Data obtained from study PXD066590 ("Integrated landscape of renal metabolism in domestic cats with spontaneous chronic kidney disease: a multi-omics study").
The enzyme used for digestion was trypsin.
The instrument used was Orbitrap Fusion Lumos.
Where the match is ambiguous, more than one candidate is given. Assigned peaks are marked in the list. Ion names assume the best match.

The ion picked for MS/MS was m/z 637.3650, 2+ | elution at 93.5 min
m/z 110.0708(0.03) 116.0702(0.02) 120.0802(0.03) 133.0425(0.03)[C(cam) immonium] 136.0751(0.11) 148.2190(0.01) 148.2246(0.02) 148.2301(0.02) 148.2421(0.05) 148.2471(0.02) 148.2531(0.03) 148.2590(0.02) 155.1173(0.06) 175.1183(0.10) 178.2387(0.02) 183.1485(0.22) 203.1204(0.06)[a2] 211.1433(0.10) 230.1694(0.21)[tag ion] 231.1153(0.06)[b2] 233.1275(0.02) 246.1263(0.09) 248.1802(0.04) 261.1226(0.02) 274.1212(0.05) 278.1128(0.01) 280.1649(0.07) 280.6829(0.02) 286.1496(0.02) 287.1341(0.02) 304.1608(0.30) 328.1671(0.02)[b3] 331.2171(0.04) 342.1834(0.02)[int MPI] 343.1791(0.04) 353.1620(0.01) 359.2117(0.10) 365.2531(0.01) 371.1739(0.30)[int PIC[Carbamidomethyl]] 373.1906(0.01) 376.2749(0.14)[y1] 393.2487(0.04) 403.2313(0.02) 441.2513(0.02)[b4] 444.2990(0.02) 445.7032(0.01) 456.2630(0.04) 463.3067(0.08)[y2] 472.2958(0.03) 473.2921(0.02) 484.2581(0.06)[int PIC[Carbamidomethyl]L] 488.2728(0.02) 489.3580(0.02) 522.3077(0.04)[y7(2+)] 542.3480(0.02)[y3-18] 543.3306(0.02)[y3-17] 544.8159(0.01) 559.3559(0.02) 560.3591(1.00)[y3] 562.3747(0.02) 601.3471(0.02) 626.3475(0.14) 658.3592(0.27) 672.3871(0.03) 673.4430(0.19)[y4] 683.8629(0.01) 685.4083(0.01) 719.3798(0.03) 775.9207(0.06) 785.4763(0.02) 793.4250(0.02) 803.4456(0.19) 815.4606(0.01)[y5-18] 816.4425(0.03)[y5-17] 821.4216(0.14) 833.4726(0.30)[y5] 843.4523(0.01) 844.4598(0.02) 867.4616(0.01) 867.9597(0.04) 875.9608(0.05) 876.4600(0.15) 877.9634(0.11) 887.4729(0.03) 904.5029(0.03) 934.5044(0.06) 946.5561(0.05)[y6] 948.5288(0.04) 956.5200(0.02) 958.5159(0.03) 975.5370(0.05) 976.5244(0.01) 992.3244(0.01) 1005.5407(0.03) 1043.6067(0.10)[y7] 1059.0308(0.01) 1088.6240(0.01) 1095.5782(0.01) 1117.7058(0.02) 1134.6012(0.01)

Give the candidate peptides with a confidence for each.
VMPIC[Carbamidomethyl]LPSK[TMT6plex], very high, 99%

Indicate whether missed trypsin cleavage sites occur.
None were missed.